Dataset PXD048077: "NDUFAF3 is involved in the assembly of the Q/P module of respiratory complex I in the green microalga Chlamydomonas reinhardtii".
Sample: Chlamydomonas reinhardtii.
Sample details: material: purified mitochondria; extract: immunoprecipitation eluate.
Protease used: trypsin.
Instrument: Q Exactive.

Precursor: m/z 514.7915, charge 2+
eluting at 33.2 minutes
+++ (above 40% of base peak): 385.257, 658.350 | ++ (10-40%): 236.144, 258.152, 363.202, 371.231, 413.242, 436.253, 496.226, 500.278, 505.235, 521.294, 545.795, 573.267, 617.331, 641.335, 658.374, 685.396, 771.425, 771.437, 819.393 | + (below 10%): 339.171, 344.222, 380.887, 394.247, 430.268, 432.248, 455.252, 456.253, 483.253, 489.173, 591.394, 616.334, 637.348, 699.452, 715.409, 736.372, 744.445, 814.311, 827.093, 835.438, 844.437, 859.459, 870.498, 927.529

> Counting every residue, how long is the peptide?
It contains 10 residues.

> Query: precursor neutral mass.
(m/z − 1.00728) × 2 = 1027.568 Da.

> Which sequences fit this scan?
#1 TGVISADPLR, very strong

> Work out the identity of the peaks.
385.257 y3; 500.278 y4; 658.350 y6; 771.437 y7; 870.498 y8; 927.529 y9; 371.231 b4; 483.253 y4-NH3; 641.335 y6-NH3

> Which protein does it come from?
Lon protease homolog (CHLRE_06g281350v5, A0A2K3DPT0), residues 213 to 222.

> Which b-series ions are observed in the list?
b4.

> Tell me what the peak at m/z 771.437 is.
m/z 771.437 is identified as y7, representing the last 7 residues (ISADPLR), charge 1+.

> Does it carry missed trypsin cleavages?
No site was missed.